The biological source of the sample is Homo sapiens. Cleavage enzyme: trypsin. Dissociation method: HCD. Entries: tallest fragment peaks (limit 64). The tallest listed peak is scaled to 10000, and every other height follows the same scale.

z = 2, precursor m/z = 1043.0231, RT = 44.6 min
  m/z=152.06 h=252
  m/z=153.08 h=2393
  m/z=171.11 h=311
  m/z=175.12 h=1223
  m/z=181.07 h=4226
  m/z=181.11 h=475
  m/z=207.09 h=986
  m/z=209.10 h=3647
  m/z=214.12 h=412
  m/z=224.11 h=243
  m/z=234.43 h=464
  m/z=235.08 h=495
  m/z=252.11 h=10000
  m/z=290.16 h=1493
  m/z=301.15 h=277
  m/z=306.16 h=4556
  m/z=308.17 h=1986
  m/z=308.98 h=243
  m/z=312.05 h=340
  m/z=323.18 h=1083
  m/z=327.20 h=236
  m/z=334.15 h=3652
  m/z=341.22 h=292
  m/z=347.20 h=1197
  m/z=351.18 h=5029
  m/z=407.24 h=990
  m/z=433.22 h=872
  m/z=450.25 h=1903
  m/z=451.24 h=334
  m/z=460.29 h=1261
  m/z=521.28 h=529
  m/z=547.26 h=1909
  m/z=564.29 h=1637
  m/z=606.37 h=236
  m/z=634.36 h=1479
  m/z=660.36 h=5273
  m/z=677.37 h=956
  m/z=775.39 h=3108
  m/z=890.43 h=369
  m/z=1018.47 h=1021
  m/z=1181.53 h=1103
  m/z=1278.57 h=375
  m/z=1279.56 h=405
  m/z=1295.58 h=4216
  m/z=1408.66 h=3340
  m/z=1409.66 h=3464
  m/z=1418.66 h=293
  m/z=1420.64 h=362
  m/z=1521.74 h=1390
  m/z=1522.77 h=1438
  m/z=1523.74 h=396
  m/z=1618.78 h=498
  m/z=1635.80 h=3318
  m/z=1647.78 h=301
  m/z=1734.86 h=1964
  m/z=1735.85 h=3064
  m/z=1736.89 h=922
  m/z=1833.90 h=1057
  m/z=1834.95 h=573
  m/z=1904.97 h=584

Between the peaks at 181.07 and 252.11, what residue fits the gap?
The observed gap, 71.04, agrees with the residue mass of alanine (A), 71.04.

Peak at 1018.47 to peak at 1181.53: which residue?
Measured gap 163.06 versus residue mass 163.06: a match to tyrosine (Y).

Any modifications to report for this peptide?
Yes, this peptide carries carbamylation on the N-terminus.

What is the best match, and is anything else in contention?
(carb)-HAVVNLINYQDDAELATR [99%]

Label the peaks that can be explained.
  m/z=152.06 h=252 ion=none
  m/z=153.08 h=2393 ion=a1
  m/z=171.11 h=311 ion=internal-AV
  m/z=175.12 h=1223 ion=y1
  m/z=181.07 h=4226 ion=b1
  m/z=181.11 h=475 ion=none
  m/z=207.09 h=986 ion=none
  m/z=209.10 h=3647 ion=none
  m/z=214.12 h=412 ion=internal-VN
  m/z=224.11 h=243 ion=a2
  m/z=234.43 h=464 ion=none
  m/z=235.08 h=495 ion=none
  m/z=252.11 h=10000 ion=b2
  m/z=290.16 h=1493 ion=none
  m/z=301.15 h=277 ion=none
  m/z=306.16 h=4556 ion=none
  m/z=308.17 h=1986 ion=none
  m/z=308.98 h=243 ion=none
  m/z=312.05 h=340 ion=none
  m/z=323.18 h=1083 ion=a3
  m/z=327.20 h=236 ion=internal-VNL
  m/z=334.15 h=3652 ion=none
  m/z=341.22 h=292 ion=none
  m/z=347.20 h=1197 ion=y3
  m/z=351.18 h=5029 ion=b3
  m/z=407.24 h=990 ion=none
  m/z=433.22 h=872 ion=none
  m/z=450.25 h=1903 ion=b4
  m/z=451.24 h=334 ion=none
  m/z=460.29 h=1261 ion=y4
  m/z=521.28 h=529 ion=none
  m/z=547.26 h=1909 ion=b5-NH3
  m/z=564.29 h=1637 ion=b5
  m/z=606.37 h=236 ion=none
  m/z=634.36 h=1479 ion=none
  m/z=660.36 h=5273 ion=y6
  m/z=677.37 h=956 ion=b6
  m/z=775.39 h=3108 ion=y7
  m/z=890.43 h=369 ion=y8
  m/z=1018.47 h=1021 ion=y9
  m/z=1181.53 h=1103 ion=y10
  m/z=1278.57 h=375 ion=y11-NH3
  m/z=1279.56 h=405 ion=none
  m/z=1295.58 h=4216 ion=y11
  m/z=1408.66 h=3340 ion=y12
  m/z=1409.66 h=3464 ion=y12 iso1
  m/z=1418.66 h=293 ion=none
  m/z=1420.64 h=362 ion=none
  m/z=1521.74 h=1390 ion=y13
  m/z=1522.77 h=1438 ion=none
  m/z=1523.74 h=396 ion=none
  m/z=1618.78 h=498 ion=y14-NH3
  m/z=1635.80 h=3318 ion=y14
  m/z=1647.78 h=301 ion=none
  m/z=1734.86 h=1964 ion=y15
  m/z=1735.85 h=3064 ion=none
  m/z=1736.89 h=922 ion=none
  m/z=1833.90 h=1057 ion=y16
  m/z=1834.95 h=573 ion=none
  m/z=1904.97 h=584 ion=y17